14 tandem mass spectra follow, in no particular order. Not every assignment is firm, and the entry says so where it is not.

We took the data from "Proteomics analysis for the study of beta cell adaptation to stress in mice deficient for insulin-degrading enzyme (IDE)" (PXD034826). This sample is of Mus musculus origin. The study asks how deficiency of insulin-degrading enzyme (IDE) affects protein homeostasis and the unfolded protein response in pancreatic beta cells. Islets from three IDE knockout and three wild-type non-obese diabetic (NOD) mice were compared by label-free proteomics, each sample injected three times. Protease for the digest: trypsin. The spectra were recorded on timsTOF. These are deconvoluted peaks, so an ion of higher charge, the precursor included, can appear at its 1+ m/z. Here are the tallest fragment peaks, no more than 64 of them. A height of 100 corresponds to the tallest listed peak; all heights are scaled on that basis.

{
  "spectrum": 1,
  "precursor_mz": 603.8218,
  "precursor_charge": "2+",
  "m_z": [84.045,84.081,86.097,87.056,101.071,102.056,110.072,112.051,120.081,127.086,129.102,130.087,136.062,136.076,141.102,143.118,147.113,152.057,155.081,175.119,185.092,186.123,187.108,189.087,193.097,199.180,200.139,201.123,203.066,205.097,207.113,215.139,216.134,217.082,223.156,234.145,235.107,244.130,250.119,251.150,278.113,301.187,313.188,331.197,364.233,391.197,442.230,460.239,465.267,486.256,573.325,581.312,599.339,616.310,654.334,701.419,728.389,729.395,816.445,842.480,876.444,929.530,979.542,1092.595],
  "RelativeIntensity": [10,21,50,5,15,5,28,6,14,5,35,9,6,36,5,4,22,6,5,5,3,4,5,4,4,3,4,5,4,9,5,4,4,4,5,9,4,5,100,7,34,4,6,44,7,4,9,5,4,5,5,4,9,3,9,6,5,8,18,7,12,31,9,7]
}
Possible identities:
- (cam)-GYLDKLEPSK: 0.85
Modifications: carbamidomethylation on the N-terminus; Mass error: -0.1 ppm; Intensity explained: 70%
Peak identities: [(147.113, "y1"), (234.145, "y2"), (331.197, "y3"), (460.239, "y4"), (573.325, "y5"), (701.419, "y6"), (816.445, "y7"), (929.530, "y8"), (465.267, "y8²⁺"), (1092.595, "y9"), (278.113, "b2"), (391.197, "b3"), (876.444, "b7"), (129.102, "y1-H2O"), (130.087, "y1-NH3"), (216.134, "y2-H2O"), (313.188, "y3-H2O"), (442.230, "y4-H2O"), (616.310, "b5-H2O"), (729.395, "b6-H2O"), (87.056, "a1"), (250.119, "a2"), (185.092, "int(PS)"), (244.130, "int(DK)"), (486.256, "int(DKLE)"), (84.045, "imm E-H2O"), (84.081, "imm K-NH3"), (86.097, "imm L/I"), (102.056, "imm E"), (136.076, "imm Y")]

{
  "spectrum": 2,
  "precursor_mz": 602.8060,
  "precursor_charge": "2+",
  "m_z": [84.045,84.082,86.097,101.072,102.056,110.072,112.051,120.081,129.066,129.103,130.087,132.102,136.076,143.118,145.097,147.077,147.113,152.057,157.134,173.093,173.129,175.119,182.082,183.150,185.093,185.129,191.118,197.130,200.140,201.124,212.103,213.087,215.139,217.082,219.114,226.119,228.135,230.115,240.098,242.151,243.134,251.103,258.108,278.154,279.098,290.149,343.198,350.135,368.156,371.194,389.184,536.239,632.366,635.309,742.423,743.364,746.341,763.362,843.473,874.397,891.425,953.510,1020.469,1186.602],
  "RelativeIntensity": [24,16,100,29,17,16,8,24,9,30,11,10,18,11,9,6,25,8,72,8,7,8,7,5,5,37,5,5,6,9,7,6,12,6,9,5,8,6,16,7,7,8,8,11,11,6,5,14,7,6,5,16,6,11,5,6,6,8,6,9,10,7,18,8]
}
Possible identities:
- QETDVDLTGVK: 0.55
Peak identities: [(147.113, "y1"), (632.366, "y6"), (258.108, "b2"), (129.103, "y1-H2O"), (130.087, "y1-NH3"), (240.098, "b2-H2O"), (101.072, "a1"), (230.115, "a2"), (84.045, "imm E-H2O"), (84.082, "imm K-NH3"), (86.097, "imm L/I"), (102.056, "imm E")]

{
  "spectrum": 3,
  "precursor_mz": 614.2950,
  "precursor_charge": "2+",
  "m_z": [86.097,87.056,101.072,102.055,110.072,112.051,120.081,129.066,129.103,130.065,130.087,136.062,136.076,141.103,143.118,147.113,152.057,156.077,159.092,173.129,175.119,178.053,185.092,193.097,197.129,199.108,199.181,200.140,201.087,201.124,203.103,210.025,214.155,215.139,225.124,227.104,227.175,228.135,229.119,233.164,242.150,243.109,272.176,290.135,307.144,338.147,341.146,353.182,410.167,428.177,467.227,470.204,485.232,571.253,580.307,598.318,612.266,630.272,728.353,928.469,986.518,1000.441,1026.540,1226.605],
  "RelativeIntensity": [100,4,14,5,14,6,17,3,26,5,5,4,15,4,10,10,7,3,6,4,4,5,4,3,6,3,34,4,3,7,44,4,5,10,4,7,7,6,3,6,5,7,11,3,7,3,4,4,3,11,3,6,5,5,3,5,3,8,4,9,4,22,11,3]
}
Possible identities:
- EIQNLPENSPS: 0.80
Peak identities: [(203.103, "y2"), (290.135, "y3"), (630.272, "y6"), (485.232, "b4"), (598.318, "b5"), (185.092, "y2-H2O"), (612.266, "y6-H2O"), (225.124, "b2-H2O"), (353.182, "b3-H2O"), (467.227, "b4-H2O"), (580.307, "b5-H2O"), (102.055, "a1"), (215.139, "a2"), (341.146, "int(PEN)"), (428.177, "int(PENS)"), (86.097, "imm L/I"), (87.056, "imm N"), (101.072, "imm Q")]

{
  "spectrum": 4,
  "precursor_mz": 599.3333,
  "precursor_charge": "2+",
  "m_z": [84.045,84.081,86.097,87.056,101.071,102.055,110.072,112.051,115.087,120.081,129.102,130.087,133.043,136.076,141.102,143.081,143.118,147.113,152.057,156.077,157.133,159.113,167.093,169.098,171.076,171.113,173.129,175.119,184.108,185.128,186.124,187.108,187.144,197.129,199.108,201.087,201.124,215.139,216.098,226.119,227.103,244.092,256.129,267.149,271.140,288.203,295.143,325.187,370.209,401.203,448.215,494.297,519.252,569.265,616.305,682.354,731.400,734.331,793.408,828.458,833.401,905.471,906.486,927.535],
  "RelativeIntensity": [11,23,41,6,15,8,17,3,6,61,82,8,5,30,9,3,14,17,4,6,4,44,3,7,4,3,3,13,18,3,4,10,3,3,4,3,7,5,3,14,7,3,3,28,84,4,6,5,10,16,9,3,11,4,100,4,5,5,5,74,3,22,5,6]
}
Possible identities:
- (cam)-VNVPGSQAQLK: 0.40
Peak identities: [(147.113, "y1"), (731.400, "y7"), (828.458, "y8"), (271.140, "b2"), (370.209, "b3"), (130.087, "y1-NH3"), (129.102, "a1"), (569.265, "int(PGSQAQ)"), (84.045, "imm Q-NH3"), (84.081, "imm K-NH3"), (86.097, "imm L/I"), (87.056, "imm N"), (101.071, "imm Q")]

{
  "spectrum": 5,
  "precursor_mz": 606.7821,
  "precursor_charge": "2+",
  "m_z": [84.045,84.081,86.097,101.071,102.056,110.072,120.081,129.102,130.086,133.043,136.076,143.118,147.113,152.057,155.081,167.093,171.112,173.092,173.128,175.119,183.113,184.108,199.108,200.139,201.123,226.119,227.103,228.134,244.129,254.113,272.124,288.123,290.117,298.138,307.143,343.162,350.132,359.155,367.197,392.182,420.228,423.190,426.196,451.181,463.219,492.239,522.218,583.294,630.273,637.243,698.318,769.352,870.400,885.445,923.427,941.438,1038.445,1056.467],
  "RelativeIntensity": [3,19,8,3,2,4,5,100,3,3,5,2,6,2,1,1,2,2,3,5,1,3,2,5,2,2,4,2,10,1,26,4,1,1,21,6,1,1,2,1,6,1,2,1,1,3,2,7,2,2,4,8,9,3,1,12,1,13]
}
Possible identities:
- (cam)-VDATADYIC(cam)K: 0.80
Peak identities: [(147.113, "y1"), (307.143, "y2"), (420.228, "y3"), (583.294, "y4"), (698.318, "y5"), (769.352, "y6"), (870.400, "y7"), (941.438, "y8"), (1056.467, "y9"), (272.124, "b2"), (343.162, "b3"), (630.273, "b6"), (130.086, "y1-NH3"), (290.117, "y2-NH3"), (923.427, "y8-H2O"), (254.113, "b2-H2O"), (426.196, "b4-H2O"), (129.102, "a1"), (244.129, "a2"), (155.081, "int(AT-H2O)"), (173.092, "int(AT)"), (350.132, "int(ADY)"), (359.155, "int(DATA)"), (392.182, "int(DYI)"), (451.181, "int(TADY)"), (463.219, "int(ADYI)"), (84.081, "imm K-NH3"), (86.097, "imm L/I"), (133.043, "imm C(cam)"), (136.076, "imm Y")]

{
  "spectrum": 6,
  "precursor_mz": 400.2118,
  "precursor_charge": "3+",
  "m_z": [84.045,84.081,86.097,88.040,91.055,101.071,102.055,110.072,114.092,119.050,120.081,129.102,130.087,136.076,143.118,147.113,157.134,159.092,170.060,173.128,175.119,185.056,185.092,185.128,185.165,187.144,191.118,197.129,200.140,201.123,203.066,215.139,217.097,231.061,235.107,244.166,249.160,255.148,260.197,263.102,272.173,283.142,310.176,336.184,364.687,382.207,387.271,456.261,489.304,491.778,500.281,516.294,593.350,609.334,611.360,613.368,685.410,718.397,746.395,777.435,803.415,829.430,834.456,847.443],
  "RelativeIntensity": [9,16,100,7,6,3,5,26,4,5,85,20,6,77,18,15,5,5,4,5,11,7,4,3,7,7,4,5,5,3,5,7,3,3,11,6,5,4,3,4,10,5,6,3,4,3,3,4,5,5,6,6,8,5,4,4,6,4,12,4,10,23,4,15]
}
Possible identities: none found

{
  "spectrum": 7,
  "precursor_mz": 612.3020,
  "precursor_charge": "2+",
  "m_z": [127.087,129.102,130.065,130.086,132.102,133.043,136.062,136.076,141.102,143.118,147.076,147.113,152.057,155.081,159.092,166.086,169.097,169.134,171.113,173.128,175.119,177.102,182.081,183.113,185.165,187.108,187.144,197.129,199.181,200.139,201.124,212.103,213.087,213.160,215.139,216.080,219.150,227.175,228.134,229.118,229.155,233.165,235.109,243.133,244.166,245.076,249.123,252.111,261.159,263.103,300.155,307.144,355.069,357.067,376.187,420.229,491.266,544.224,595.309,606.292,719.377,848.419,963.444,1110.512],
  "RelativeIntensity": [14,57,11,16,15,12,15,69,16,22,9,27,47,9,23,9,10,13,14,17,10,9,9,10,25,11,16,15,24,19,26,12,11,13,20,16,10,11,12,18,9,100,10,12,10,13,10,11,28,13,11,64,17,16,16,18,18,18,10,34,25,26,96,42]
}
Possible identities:
- IFDEIDAIC(cam)K: 0.99
Modifications: carbamidomethylation on C9; Mass error: -0.8 ppm; Intensity explained: 44%
Peak identities: [(147.113, "y1"), (307.144, "y2"), (420.229, "y3"), (491.266, "y4"), (606.292, "y5"), (719.377, "y6"), (848.419, "y7"), (963.444, "y8"), (1110.512, "y9"), (261.159, "b2"), (376.187, "b3"), (129.102, "y1-H2O"), (130.086, "y1-NH3"), (233.165, "a2"), (300.155, "int(IDA)"), (133.043, "imm C(cam)")]

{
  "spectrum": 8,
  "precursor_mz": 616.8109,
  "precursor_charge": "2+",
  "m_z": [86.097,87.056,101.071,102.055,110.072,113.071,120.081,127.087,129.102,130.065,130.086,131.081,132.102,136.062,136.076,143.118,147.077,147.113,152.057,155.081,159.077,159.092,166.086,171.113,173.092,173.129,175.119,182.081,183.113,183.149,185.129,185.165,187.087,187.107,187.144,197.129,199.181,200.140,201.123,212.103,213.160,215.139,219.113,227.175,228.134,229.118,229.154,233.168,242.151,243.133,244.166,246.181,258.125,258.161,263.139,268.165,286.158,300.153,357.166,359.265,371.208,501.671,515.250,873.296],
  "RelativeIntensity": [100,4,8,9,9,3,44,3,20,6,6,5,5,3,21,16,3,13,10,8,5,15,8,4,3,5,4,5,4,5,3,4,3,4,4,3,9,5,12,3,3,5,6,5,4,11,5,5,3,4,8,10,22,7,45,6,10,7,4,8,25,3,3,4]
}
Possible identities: unassigned

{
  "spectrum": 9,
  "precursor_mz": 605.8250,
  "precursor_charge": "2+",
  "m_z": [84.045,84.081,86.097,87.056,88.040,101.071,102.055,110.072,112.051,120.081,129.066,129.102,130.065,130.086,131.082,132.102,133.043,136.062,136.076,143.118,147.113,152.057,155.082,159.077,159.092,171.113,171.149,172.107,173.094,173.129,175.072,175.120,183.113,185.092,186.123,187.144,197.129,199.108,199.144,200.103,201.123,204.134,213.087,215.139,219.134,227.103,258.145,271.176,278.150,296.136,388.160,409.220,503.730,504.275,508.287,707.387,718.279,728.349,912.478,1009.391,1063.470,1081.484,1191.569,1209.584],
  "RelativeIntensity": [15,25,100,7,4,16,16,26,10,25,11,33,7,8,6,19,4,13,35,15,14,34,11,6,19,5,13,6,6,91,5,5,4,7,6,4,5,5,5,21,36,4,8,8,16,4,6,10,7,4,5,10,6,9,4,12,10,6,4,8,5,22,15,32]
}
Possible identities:
- AGAVGTHLPTSSL: 0.99
Modifications: none; Mass error: +0.1 ppm; Intensity explained: 31%
Peak identities: [(132.102, "y1"), (219.134, "y2"), (912.478, "y9"), (129.066, "b2"), (200.103, "b3"), (707.387, "b8"), (201.123, "y2-H2O"), (101.071, "a2"), (172.107, "a3"), (258.145, "int(VGT)"), (296.136, "int(GTH)"), (409.220, "int(GTHL)"), (86.097, "imm L/I"), (110.072, "imm H")]

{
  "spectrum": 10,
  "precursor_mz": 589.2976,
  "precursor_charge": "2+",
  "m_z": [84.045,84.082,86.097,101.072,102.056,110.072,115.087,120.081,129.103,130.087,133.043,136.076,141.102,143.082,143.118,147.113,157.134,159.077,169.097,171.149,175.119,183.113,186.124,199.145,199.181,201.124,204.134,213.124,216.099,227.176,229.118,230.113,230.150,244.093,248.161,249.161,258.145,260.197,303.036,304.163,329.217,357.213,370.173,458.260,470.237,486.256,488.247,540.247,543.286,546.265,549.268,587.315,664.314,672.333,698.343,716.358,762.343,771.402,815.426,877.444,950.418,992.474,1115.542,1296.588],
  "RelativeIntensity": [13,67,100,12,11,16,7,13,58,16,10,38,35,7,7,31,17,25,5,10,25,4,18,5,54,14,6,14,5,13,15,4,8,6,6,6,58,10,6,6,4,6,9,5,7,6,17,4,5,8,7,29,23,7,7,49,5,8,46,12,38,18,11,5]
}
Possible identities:
- (cam)-KDSQIC(cam)ELK: 0.55
- K(cam)DSQIC(cam)ELK: 0.20
Peak identities, taking the likeliest candidate: [(147.113, "y1"), (260.197, "y2"), (549.268, "y4"), (877.444, "y7"), (992.474, "y8"), (186.124, "b1"), (129.103, "y1-H2O"), (130.087, "y1-NH3"), (370.173, "b3-H2O"), (84.045, "imm E-H2O"), (84.082, "imm K-NH3"), (86.097, "imm L/I"), (101.072, "imm Q"), (102.056, "imm E"), (133.043, "imm C(cam)")]

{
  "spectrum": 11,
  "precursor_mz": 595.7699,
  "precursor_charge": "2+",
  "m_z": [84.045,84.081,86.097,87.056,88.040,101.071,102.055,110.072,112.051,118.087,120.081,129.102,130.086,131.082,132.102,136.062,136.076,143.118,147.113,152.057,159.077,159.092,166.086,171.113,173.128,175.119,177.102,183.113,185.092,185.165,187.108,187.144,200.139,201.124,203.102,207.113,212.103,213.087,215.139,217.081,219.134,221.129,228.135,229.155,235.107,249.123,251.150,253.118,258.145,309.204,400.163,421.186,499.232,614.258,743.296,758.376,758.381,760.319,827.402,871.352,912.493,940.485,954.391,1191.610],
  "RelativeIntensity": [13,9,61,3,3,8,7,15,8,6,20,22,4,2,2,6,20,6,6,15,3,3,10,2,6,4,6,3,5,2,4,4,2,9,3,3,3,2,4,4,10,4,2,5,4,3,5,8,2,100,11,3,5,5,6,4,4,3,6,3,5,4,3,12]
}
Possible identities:
- DFHVDEQTTV: 0.95
Modifications: none; Mass error: +0.1 ppm; Intensity explained: 23%
Peak identities: [(118.087, "y1"), (219.134, "y2"), (400.163, "b3"), (499.232, "b4"), (614.258, "b5"), (743.296, "b6"), (871.352, "b7"), (201.124, "y2-H2O"), (954.391, "b8-H2O"), (88.040, "a1"), (235.107, "a2"), (84.045, "imm E-H2O"), (101.071, "imm Q"), (102.055, "imm E"), (110.072, "imm H"), (120.081, "imm F")]

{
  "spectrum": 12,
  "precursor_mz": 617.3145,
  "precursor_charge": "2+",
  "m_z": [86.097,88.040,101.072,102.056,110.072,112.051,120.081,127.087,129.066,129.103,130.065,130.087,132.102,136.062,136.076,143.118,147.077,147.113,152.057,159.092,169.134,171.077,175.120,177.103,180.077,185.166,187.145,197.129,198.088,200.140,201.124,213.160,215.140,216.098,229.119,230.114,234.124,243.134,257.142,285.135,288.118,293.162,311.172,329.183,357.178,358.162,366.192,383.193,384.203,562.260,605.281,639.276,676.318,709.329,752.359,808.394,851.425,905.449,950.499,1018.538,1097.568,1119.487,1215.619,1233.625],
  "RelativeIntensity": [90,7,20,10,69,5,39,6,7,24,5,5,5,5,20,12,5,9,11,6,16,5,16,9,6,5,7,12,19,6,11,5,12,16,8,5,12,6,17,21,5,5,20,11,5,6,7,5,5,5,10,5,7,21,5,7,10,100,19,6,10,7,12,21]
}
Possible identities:
- QSIPVFNESGR: 0.99
Modifications: none; Mass error: -0.4 ppm; Intensity explained: 49%
Peak identities: [(175.120, "y1"), (562.260, "y5"), (709.329, "y6"), (808.394, "y7"), (905.449, "y8"), (1018.538, "y9"), (216.098, "b2"), (329.183, "b3"), (198.088, "b2-H2O"), (311.172, "b3-H2O"), (101.072, "a1"), (1233.625, "parent"), (169.134, "int(PV-CO)"), (197.129, "int(PV)"), (201.124, "int(SI)"), (86.097, "imm L/I"), (102.056, "imm E"), (120.081, "imm F")]

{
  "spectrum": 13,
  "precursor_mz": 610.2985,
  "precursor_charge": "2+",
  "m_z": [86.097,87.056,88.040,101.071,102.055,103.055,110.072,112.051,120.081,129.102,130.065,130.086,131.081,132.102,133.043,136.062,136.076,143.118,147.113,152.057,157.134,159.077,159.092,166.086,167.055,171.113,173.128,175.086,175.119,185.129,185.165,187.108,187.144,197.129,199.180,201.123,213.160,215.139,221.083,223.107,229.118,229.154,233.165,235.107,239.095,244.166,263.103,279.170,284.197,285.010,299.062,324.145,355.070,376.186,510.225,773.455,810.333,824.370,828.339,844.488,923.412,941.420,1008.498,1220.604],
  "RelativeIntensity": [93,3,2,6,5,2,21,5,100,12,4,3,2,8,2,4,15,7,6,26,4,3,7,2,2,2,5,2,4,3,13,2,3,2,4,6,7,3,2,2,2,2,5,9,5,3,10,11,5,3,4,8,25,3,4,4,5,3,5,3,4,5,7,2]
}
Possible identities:
- WHWSSGSLFL: 0.65
Peak identities: [(132.102, "y1"), (279.170, "y2"), (324.145, "b2"), (510.225, "b3"), (828.339, "b7"), (941.420, "b8"), (810.333, "b7-H2O"), (923.412, "b8-H2O"), (173.128, "int(SL-CO)"), (201.123, "int(SL)"), (86.097, "imm L/I"), (110.072, "imm H"), (120.081, "imm F"), (159.092, "imm W")]

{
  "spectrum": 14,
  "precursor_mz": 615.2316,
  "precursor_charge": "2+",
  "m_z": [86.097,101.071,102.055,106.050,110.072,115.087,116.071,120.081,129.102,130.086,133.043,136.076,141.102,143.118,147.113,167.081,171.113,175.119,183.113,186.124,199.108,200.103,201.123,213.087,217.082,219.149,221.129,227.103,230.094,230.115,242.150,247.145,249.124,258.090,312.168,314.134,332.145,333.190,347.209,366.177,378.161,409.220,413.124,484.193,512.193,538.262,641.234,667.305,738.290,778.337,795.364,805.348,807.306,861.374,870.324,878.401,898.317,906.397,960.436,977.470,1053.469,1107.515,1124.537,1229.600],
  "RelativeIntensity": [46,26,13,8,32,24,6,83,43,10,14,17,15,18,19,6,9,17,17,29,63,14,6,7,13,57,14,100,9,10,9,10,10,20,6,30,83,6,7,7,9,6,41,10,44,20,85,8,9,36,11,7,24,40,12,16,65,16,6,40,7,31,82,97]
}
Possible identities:
- DC(cam)HVEPC(cam)PES: 0.99
Modifications: carbamidomethylation on C2 and carbamidomethylation on C7; Mass error: -0.2 ppm; Intensity explained: 28%
Peak identities: [(106.050, "y1"), (332.145, "y3"), (413.124, "b3"), (512.193, "b4"), (641.234, "b5"), (738.290, "b6"), (898.317, "b7"), (217.082, "y2-H2O"), (314.134, "y3-H2O"), (870.324, "a7"), (366.177, "int(HVE)"), (102.055, "imm E"), (110.072, "imm H"), (133.043, "imm C(cam)")]